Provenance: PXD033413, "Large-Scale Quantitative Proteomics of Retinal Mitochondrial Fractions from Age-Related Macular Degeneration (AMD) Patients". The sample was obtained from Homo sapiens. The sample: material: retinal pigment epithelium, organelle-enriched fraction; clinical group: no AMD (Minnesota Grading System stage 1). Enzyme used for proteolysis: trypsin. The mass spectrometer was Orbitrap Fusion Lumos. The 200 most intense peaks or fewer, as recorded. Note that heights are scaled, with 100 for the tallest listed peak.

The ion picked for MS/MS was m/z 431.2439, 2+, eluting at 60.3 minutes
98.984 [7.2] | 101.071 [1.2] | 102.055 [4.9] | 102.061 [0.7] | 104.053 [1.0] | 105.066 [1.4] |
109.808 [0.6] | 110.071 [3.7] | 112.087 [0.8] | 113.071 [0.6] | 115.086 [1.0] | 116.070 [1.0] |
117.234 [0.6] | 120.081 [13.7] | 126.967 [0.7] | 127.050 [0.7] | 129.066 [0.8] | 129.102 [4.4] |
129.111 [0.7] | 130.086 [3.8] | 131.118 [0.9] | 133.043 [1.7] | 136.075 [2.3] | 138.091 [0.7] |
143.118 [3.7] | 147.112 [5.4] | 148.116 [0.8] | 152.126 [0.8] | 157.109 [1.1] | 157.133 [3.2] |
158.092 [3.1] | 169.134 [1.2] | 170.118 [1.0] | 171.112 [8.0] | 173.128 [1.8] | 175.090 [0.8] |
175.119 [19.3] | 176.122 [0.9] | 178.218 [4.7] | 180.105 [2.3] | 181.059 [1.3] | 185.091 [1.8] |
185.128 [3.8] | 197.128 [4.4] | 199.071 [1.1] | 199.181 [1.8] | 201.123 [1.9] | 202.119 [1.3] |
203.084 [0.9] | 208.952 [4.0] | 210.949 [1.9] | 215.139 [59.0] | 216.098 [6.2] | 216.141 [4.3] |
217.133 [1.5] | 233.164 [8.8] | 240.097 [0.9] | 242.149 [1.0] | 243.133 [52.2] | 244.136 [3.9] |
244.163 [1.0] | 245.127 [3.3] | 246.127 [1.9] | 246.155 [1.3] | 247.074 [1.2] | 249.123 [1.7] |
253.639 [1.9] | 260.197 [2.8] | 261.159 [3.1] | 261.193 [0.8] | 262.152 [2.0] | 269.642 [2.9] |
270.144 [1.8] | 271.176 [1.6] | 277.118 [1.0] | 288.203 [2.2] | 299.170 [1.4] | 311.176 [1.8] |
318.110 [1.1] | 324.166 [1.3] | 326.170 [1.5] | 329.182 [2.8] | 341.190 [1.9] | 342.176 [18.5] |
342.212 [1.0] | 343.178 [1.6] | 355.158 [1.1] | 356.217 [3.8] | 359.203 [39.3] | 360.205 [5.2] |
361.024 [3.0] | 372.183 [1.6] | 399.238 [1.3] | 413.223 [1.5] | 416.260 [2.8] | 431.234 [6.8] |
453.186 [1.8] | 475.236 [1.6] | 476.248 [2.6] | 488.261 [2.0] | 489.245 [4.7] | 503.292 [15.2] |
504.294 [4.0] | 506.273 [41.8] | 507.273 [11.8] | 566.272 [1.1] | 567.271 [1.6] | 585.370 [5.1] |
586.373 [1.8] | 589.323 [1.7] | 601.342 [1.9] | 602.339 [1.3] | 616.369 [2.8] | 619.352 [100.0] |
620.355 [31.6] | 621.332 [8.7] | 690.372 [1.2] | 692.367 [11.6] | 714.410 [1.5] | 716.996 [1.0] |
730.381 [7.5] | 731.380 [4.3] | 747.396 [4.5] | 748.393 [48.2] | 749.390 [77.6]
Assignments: 175.12 y1+; 262.15 y2+; 359.20 y3+; 506.27 y4+; 253.64 y4++; 619.35 y5+; 748.39 y6+; 243.13 b2+; 356.22 b3+; 503.29 b4+; 157.11 y1-H2O+; 158.09 y1-NH3+; 245.13 y2-NH3+; 341.19 y3-H2O+; 342.18 y3-NH3+; 488.26 y4-H2O+; 489.25 y4-NH3+; 601.34 y5-H2O+; 730.38 y6-H2O+; 215.14 a2+; 185.09 internal PS; 233.16 internal IF-CO; 261.16 internal IF; 102.06 imm. E; 112.09 imm. R-NH3; 120.08 imm. F; 176.12 y1+ 13C; 216.14 a2+ 13C; 244.14 b2+ 13C; 343.18 y3-NH3+ 13C; 360.21 y3+ 13C; 504.29 b4+ 13C; 507.27 y4+ 13C; 620.36 y5+ 13C; 731.38 y6-H2O+ 13C
Interpretation: IEIFPSR (almost certain, 99%)
Elemental formula: C40H64N10O11
Theoretical neutral mass: 860.4756 Da
Matched intensity: 65%
Cleavages seen: 6 of 6
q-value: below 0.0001
Precursor neutral mass: 860.473 Da
Stretches of unproven order: none